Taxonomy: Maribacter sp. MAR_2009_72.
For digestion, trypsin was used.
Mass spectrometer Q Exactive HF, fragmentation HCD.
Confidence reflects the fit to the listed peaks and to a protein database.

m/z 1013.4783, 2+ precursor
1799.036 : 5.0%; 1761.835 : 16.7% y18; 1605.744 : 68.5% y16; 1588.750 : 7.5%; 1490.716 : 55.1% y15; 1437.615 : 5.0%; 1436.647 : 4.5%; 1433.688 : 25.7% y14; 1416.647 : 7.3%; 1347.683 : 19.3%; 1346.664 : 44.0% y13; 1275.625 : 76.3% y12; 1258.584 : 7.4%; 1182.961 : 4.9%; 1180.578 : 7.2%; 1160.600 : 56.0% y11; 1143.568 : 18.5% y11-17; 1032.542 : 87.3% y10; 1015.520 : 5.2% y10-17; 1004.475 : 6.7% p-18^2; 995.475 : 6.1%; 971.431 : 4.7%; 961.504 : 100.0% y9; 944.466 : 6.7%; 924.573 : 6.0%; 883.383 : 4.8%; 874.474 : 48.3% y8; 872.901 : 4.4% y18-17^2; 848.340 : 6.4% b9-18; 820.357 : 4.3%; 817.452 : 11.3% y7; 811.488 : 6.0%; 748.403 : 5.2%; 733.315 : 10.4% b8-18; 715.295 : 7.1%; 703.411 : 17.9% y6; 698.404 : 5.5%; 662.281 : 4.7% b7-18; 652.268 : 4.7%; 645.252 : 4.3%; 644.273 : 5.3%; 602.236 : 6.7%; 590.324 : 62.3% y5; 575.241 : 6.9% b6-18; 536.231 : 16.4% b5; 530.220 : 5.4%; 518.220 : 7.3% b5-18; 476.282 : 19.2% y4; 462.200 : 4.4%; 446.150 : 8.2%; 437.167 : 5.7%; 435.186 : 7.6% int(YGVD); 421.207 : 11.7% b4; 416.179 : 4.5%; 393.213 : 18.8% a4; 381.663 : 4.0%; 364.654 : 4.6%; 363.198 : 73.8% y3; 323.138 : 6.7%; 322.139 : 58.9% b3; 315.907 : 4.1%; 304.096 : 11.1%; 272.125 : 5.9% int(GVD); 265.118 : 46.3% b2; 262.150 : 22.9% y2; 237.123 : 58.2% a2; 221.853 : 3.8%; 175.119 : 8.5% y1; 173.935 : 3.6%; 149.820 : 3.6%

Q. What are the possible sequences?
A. {"TYGVDGSADQASGNINITSR": 0.99}

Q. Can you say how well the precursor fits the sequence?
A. m/z (calc) = 1013.4772; error = +1.0 ppm.